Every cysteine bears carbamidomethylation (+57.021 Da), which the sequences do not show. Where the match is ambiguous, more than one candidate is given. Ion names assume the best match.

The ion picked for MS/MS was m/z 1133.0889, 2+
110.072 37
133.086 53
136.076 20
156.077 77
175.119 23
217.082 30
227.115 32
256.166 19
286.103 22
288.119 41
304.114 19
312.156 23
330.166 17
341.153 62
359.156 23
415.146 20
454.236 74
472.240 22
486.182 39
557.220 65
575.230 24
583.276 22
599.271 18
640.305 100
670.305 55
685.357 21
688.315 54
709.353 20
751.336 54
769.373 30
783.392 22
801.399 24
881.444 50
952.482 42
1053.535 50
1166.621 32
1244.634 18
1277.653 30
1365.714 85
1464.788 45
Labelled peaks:
640.305 → y6
1365.714 → y13
156.077 → y1
454.236 → y4
341.153 → y3
670.305 → b7-H2O
688.315 → b7
751.336 → y7-NH3
881.444 → y8
1053.535 → y10
1464.788 → y14
952.482 → y9
288.119 → int SEA
110.072 → Imm-H
1166.621 → y11
227.115 → y2
1277.653 → y12-NH3
217.082 → int SE
801.399 → b8
359.156 → int SEAA
312.156 → b3-H2O
286.103 → int SES-H2O
783.392 → b8-H2O
583.276 → y5
256.166 → int AAL
304.114 → int SES
599.271 → b6-H2O
330.166 → b3
Possible sequences:
  LSESEAALVAQLTALQGELNAH, 99%
Modified residues: none
Molecular formula: C97H161N27O35
Monoisotopic mass: 2264.1648 Da
Precursor mass error: -0.7 ppm
Explained intensity: 77%
Cleavages seen: 14 of 21
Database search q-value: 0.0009
Specificity: one end was not made by the enzyme
Residues the ladder does not order: L1-E3, S4-A7, A10-Q11, L15-Q16

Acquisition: Species in the dataset: Spodoptera frugiperda and Trichoplusia ni. Conditions of this sample: strain: Sf21; material: cells; extract: tryptic peptides, high pH reversed-phase prefractionated; method: MaxQuant Andromeda peak list, HCD FTMS. The peptides come from proteins digested with trypsin. Peaks come from MaxQuant's processed lists, in which most multiply charged fragments are given as 1+.